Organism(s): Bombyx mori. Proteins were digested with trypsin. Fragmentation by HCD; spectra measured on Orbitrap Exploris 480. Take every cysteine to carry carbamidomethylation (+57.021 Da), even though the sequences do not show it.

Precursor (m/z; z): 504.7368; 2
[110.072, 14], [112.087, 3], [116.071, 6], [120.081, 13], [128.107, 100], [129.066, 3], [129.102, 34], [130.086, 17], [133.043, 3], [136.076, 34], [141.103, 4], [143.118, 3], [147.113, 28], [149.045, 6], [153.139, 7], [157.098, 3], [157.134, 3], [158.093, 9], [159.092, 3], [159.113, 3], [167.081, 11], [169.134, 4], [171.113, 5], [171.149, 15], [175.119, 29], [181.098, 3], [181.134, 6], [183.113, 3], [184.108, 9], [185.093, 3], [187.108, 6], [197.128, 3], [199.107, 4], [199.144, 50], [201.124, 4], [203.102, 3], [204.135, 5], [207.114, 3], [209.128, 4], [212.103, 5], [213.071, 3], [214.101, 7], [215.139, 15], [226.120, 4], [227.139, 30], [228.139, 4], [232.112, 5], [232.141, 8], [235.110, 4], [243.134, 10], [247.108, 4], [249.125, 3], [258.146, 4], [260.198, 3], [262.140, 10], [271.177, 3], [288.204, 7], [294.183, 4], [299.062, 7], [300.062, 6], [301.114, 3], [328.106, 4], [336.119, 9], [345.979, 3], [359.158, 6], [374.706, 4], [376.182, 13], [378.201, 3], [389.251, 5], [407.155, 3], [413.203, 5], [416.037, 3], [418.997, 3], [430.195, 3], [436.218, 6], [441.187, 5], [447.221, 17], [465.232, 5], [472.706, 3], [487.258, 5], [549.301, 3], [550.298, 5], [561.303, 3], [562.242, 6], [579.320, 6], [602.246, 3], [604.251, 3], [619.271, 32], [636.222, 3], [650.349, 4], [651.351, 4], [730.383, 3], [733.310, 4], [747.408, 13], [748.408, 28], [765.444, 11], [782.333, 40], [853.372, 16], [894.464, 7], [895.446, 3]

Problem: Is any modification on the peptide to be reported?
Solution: Yes, the following: acetylation on the N-terminus.

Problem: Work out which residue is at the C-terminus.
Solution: K, that is, lysine.

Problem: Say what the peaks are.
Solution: 128.107 a1 | 129.102 y1-18 | 130.086 y1-17 | 136.076 immonium Y | 147.113 y1 | 199.144 a2 | 209.128 b2-18 | 227.139 b2 | 262.140 y2 | 301.114 internal-DAN | 336.119 internal-YGD | 359.158 y3-17 | 376.182 y3 | 407.155 internal-AYGD | 430.195 y4-17 | 447.221 b4 | 602.246 y6-17 | 619.271 y6 | 782.333 y7 | 853.372 y8

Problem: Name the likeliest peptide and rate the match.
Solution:
  [Acetyl]-IAYGDANDK - probable

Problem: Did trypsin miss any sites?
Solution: No site was missed.

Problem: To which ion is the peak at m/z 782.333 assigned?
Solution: mz=782.333; ion=y7; description=the last 7 residues (YGDANDK), charge 1+